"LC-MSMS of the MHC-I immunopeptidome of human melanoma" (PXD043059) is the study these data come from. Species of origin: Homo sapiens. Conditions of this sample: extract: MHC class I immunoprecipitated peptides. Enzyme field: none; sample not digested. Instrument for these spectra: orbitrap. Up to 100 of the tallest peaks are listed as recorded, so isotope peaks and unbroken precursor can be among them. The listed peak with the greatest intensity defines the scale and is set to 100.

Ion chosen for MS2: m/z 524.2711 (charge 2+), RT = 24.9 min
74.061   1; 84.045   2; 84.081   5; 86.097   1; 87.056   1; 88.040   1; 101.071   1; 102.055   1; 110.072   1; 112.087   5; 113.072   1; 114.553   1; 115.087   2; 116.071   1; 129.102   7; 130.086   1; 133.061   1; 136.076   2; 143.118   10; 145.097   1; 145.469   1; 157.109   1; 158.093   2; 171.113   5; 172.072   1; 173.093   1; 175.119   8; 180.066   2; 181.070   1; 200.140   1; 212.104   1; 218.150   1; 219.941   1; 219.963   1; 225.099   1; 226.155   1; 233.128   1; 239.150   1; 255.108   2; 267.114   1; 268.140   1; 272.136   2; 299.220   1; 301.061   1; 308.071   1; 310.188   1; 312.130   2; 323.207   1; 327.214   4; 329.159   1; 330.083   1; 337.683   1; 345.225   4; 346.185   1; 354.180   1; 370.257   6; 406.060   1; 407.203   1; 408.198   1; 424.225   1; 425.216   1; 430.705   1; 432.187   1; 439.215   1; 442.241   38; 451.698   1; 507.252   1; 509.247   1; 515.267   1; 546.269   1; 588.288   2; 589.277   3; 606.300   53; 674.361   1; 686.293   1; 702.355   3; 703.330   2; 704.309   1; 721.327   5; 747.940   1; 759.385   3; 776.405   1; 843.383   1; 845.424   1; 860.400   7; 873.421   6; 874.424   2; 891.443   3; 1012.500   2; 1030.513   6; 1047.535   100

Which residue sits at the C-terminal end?
That is arginine (R).

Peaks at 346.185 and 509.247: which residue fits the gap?
Gap: 163.062 | Match: tyrosine (Y) | Residue mass: 163.063

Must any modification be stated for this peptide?
No, none to report.

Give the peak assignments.
87.056 is imm. N; 88.040 is imm. D; 112.087 is imm. R-NH3; 136.076 is imm. Y; 143.118 is a2; 157.109 is y1-H2O; 158.093 is y1-NH3; 171.113 is b2; 172.072 is internal-GN; 175.119 is y1; 272.136 is y2-NH3; 299.220 is a3; 310.188 is b3-NH3; 327.214 is b3; 329.159 is y3-NH3; 346.185 is y3; 425.216 is b4-NH3; 430.705 is y7-NH3^2+; 432.187 is internal-PYGN; 439.215 is y7^2+; 442.241 is b4; 509.247 is y4; 515.267 is p-H2O^2+; 589.277 is y5-NH3; 606.300 is y5; 674.361 is a6; 702.355 is b6; 721.327 is y6; 759.385 is b7; 845.424 is a8; 860.400 is y7-NH3; 873.421 is b8; 874.424 is b8 isotope; 1047.535 is p

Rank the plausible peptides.
#1 AVRDPYGNR - confident

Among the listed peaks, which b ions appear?
b2, b3, b4, b6, b7 and b8.

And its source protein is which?
Amidophosphoribosyltransferase (PPAT, Q06203), residues 196 to 204.

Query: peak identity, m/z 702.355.
Ion b6 is the peak at m/z 702.355: the first 6 residues (AVRDPY), charge 1+.